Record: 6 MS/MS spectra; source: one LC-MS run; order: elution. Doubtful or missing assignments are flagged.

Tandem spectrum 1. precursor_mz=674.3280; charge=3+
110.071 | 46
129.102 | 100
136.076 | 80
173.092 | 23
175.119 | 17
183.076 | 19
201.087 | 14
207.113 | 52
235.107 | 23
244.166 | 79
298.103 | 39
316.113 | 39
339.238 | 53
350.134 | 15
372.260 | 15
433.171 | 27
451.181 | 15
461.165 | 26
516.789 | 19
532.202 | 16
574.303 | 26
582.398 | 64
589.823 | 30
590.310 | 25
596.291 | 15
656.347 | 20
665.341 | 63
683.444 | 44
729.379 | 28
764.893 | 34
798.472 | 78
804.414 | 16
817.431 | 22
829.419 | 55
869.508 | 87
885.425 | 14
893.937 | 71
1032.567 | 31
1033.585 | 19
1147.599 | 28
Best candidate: AYEEAQEEKARQAAEAAR [0.90]
Peak labels:
- y1, 175.119
- y12++, 665.341
- y13++, 729.379
- y14++, 764.893
- y15++, 829.419
- y16++, 893.937
- y16+++, 596.291
- b2, 235.107
- y12-H2O++, 656.347
- y16-NH3++, 885.425
- a2, 207.113
- Y immonium, 136.076
Further peaks fit a co-eluting peptide: EADYADTPLKPK, charge 2, m/z 674.34; its peaks: b2 201.087, y2 244.166, b3 316.113, y3 372.260, y5 582.398, y6 683.444, y7 798.472, y8 869.508, y9 1032.567, y10 1147.599

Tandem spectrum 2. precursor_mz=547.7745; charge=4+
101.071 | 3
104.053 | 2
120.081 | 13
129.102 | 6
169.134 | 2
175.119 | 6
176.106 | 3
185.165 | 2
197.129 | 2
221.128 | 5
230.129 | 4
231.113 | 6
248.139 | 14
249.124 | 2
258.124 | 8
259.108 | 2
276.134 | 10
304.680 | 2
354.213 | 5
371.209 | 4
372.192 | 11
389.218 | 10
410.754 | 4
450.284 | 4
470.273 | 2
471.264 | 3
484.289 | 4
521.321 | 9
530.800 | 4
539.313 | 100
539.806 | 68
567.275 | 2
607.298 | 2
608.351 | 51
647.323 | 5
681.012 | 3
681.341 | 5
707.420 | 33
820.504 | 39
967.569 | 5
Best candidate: FTFEKFKQADEHLTTSMK [0.60]
Peak labels:
- y5, 567.275
- y16+++, 647.323
- y17+++, 681.012
- b2, 249.124
- b17+++, 681.341
- y1-H2O, 129.102
- b2-H2O, 231.113
- a2, 221.128
- Q immonium, 101.071
- M immonium, 104.053
- F immonium, 120.081
Further peaks fit a co-eluting peptide: QFLVSAFKR, charge 2, m/z 548.32; its peaks: y1 175.119, b2 276.134, b3 389.218, y3 450.284, y4 521.321, y5 608.351, y6 707.420, y7 820.504, y8 967.569

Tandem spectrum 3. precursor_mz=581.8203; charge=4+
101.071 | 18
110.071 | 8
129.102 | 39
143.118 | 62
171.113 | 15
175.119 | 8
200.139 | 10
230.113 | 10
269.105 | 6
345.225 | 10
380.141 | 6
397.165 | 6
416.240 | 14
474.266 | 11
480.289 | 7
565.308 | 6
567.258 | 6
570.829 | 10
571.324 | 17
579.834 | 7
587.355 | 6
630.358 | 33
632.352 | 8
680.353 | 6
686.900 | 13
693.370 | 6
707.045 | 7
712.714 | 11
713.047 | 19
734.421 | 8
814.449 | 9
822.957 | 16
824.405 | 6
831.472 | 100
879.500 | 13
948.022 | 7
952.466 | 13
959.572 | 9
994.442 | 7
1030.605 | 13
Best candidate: GLQMHIGSQLTQAKPFLEAVR [0.99]
Peak labels:
- y1, 175.119
- y3, 345.225
- y4, 474.266
- y5, 587.355
- y6, 734.421
- y7, 831.472
- y7++, 416.240
- y8, 959.572
- y8++, 480.289
- y9, 1030.605
- y10++, 579.834
- y11++, 630.358
- y12++, 686.900
- y15++, 822.957
- y16++, 879.500
- y17++, 948.022
- y17+++, 632.352
- b2, 171.113
- b6, 680.353
- b8, 824.405
- b9, 952.466
- y7-NH3, 814.449
- y10-H2O++, 570.829
- y10-NH3++, 571.324
- a2, 143.118
- int. AK, 200.139
- int. TQ, 230.113
- int. MH, 269.105
- int. QMH, 397.165
- Q immonium, 101.071
- H immonium, 110.071

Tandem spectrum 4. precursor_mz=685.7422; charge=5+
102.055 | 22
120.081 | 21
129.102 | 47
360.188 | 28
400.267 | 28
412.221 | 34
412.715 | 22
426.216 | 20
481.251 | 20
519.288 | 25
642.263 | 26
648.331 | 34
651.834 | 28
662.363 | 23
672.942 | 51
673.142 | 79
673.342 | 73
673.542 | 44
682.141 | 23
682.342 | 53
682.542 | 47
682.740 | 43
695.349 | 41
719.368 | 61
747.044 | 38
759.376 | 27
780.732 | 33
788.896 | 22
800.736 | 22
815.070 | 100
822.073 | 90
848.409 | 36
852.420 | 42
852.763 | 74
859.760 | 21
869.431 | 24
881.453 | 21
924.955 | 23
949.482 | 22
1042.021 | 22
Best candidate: QTADKDPIICTGVGQHQMFAAQFFKFDKPR [0.90]
Peak labels:
- y3, 400.267
- y5, 662.363
- y15++, 949.482
- y17++, 1042.021
- y19+++, 747.044
- y20+++, 780.732
- y21+++, 815.070
- y22+++, 852.763
- b8, 869.431
- b8-NH3, 852.420
- b8-H2O++, 426.216
- precursor-H2O^5, 682.141
- precursor-NH3^5, 682.342
- F immonium, 120.081
- precursor-NH3^5 iso1, 682.542
- precursor-NH3^5 iso2, 682.740

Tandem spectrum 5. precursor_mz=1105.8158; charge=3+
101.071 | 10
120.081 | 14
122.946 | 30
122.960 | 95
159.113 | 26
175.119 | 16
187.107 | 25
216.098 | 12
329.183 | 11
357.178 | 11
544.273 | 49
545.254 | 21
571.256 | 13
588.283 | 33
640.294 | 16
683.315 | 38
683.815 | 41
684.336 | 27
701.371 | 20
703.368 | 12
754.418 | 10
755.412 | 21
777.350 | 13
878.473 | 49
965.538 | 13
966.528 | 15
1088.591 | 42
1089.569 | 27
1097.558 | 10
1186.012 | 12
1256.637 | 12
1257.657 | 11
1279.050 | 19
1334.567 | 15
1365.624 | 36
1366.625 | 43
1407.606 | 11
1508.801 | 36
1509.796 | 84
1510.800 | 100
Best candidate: SVTSQEQGEADAEFAIDGDPGTFWHSEYNK [0.60]
Peak labels:
- y5, 640.294
- y6, 777.350
- y11, 1365.624
- y11++, 683.315
- b2, 187.107
- b4-H2O, 357.178
- a2, 159.113
- Q immonium, 101.071
- F immonium, 120.081
- y11++ iso1, 683.815
- y11 iso1, 1366.625
Further peaks fit a co-eluting peptide: ITNMQIPGVITEASPIPGADGK, charge 2, m/z 1105.09; its peaks: b3 329.183, y6 544.273, b5 588.283, y16 1508.801

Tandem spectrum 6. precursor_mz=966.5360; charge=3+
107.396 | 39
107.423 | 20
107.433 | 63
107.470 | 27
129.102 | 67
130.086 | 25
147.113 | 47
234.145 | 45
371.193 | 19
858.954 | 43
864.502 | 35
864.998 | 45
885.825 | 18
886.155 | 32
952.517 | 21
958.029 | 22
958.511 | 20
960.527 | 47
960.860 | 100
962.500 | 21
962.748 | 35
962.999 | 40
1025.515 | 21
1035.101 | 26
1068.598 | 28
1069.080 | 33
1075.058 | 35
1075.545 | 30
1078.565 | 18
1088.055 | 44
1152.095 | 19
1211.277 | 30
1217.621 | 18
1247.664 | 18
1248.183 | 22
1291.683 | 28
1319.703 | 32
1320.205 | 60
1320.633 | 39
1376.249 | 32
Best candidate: LEQLTEDLLDRTRKPVLDCIAASGLK [0.90]
Peak labels:
- y1, 147.113
- y16++, 864.502
- y19++, 1035.101
- y24+++, 885.825
- b3, 371.193
- b18++, 1068.598
- b22++, 1247.664
- b24++, 1319.703
- b25++, 1376.249
- y1-H2O, 129.102
- y1-NH3, 130.086
- precursor-H2O+++, 960.527
- precursor-NH3+++, 960.860
- y16++ iso1, 864.998
- y24+++ iso1, 886.155
- b24++ iso1, 1320.205

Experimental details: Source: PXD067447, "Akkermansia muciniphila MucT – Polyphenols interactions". The origin of the sample is Akkermansia muciniphila ATCC BAA-835. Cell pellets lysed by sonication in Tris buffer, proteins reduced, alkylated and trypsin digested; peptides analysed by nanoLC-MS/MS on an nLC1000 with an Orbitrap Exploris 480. Conditions of this sample: strain: MucT (ATCC BAA-835); material: cells; medium: basal medium; treatment: vehicle control; time: 21 h. Proteins were proteolysed with trypsin. The peptide ions were fragmented by HCD; the mass spectrometer was Orbitrap Exploris 480.